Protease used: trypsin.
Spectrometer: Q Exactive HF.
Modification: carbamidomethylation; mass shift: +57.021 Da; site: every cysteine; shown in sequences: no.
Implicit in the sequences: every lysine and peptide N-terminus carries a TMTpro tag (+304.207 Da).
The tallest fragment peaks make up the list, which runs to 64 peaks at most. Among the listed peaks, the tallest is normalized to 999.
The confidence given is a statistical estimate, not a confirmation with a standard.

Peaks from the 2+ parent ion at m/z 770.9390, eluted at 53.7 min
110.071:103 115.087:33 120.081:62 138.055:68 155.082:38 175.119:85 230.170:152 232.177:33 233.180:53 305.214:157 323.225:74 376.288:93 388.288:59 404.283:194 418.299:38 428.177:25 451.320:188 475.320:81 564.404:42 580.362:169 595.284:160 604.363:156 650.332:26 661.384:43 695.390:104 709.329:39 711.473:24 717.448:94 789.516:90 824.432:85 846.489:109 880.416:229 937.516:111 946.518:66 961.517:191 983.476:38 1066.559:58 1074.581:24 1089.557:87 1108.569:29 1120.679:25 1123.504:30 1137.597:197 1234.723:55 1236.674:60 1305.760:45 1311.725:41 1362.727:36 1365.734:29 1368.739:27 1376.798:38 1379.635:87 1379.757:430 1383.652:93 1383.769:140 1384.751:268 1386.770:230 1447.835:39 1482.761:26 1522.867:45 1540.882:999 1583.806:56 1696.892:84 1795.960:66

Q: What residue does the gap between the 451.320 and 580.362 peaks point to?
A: A difference of 129.042 is observed; it matches glutamate (E), residue mass 129.043.

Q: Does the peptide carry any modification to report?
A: No, there is none to report.

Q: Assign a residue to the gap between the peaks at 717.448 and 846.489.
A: The distance between the peaks is 129.041, which fits the residue mass of glutamate (E), 129.043.

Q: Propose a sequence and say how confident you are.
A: {"VAELEDEK": "near certain, 99%"}

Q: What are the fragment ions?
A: 305.21 [tag ion]; 376.29 [a1]; 404.28 [b1]; 451.32 [y1]; 475.32 [b2]; 580.36 [y2]; 604.36 [b3]; 695.39 [y3]; 717.45 [b4]; 824.43 [y4]; 846.49 [b5]; 937.52 [y5]; 961.52 [b6]; 1066.56 [y6]; 1137.60 [y7]; 1540.88 [prec]
Probably mixed in: LQDGLDQYER, 2+, precursor 770.90. Ions: 175.12 [y1]; 595.28 [y4]; 661.38 [b3]; 880.42 [y7]; 946.52 [b6]; 1074.58 [b7]; 1123.50 [y9]